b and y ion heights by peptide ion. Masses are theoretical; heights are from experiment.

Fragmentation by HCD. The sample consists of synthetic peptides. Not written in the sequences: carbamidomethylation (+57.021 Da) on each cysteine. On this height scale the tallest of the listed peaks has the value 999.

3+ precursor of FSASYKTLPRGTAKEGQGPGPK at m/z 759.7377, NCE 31
-----
147.113, int 32 y1
235.108, int 226 b2
244.166, int 193 y2
292.164, int 64 y6(2+)
301.187, int 32 y3
306.145, int 32 b3
393.177, int 97 b4
398.240, int 193 y4
455.261, int 161 y5
640.341, int 97 y7
690.373, int 290 y14(2+)
690.867, int 193 b13(2+)
746.915, int 193 y15(2+)
769.384, int 64 y8
797.439, int 999 y16(2+)
861.487, int 709 y17(2+)
898.467, int 64 b8
911.976, int 32 b17(2+)
940.487, int 64 b18(2+)
943.018, int 419 y18(2+)
968.516, int 32 y10
986.534, int 483 y19(2+)
1017.524, int 32 b20(2+)
1022.053, int 387 y20(2+)
1065.569, int 258 y21(2+)
1126.585, int 32 y12
-----

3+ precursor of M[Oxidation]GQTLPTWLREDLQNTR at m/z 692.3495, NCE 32
-----
175.119, int 10 y1
205.064, int 60 b2
333.123, int 90 b3
434.170, int 40 b4
516.265, int 20 y8(2+)
547.254, int 20 b5
572.807, int 30 y9(2+)
631.352, int 80 y5
665.335, int 140 b11(2+)
665.847, int 30 y10(2+)
716.371, int 40 y11(2+)
764.897, int 999 y12(2+)
821.439, int 250 y13(2+)
871.963, int 569 y14(2+)
935.992, int 100 y15(2+)
964.503, int 140 y16(2+)
-----

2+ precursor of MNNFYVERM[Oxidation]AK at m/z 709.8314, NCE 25
-----
147.113, int 294 y1
218.150, int 118 y2
246.091, int 705 b2
360.134, int 646 b3
365.185, int 59 y3
507.202, int 411 b4
521.286, int 470 y4
530.268, int 118 y8(2+)
587.290, int 823 y9(2+)
601.260, int 118 b9(2+)
636.779, int 118 b10(2+)
644.311, int 705 y10(2+)
650.329, int 411 y5
670.265, int 176 b5
749.397, int 646 y6
898.376, int 59 b7
912.461, int 999 y7
1054.477, int 59 b8
1059.529, int 353 y8
1173.572, int 294 y9
1201.513, int 59 b9
1272.550, int 235 b10
1287.615, int 59 y10
-----

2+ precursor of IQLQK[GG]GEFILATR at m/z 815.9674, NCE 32
-----
175.119, int 100 y1
242.150, int 679 b2
276.167, int 90 y2
347.204, int 190 y3
355.234, int 160 b3
460.288, int 230 y4
483.293, int 40 b4
573.372, int 90 y5
574.825, int 70 y9(2+)
638.854, int 50 y10(2+)
678.388, int 30 b11(2+)
695.396, int 100 y11(2+)
720.440, int 230 y6
725.430, int 30 b5
759.425, int 40 y12(2+)
849.483, int 120 y7
906.504, int 999 y8
1148.642, int 549 y9
1171.647, int 10 b9
1276.701, int 340 y10
1389.785, int 450 y11
1517.844, int 10 y12
-----

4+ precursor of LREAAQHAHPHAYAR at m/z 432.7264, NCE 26
-----
175.119, int 40 y1
235.640, int 20 b4(2+)
240.632, int 30 y4(2+)
246.156, int 50 y2
270.192, int 10 b2
271.158, int 20 b5(2+)
309.161, int 240 y5(2+)
335.188, int 40 b6(2+)
353.846, int 210 y9(3+)
357.688, int 999 y6(2+)
399.235, int 40 b3
403.717, int 200 b7(2+)
409.219, int 240 y3
416.883, int 230 b11(3+)
420.211, int 20 y11(3+)
426.217, int 120 y7(2+)
439.236, int 220 b8(2+)
440.562, int 70 b12(3+)
443.890, int 40 y12(3+)
461.736, int 200 y8(2+)
470.272, int 110 b4
480.257, int 709 y4
486.904, int 20 y13(3+)
507.765, int 569 b9(2+)
518.596, int 20 b14(3+)
530.265, int 450 y9(2+)
541.309, int 260 b5
556.291, int 20 b10(2+)
594.294, int 30 y10(2+)
617.315, int 130 y5
624.821, int 80 b11(2+)
629.813, int 10 y11(2+)
669.368, int 300 b6
714.368, int 260 y6
806.427, int 30 b7
851.427, int 50 y7
877.464, int 220 b8
922.464, int 20 y8
-----

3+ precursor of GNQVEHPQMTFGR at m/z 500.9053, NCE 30
-----
172.072, int 200 b2
175.119, int 60 y1
232.140, int 50 y2
300.130, int 110 b3
379.209, int 120 y3
418.708, int 340 y7(2+)
480.257, int 190 y4
487.237, int 280 y8(2+)
551.759, int 280 y9(2+)
601.293, int 430 y10(2+)
611.297, int 200 y5
665.322, int 160 y11(2+)
722.344, int 30 y12(2+)
739.356, int 80 y6
836.408, int 999 y7
973.467, int 30 y8
1102.510, int 30 y9
-----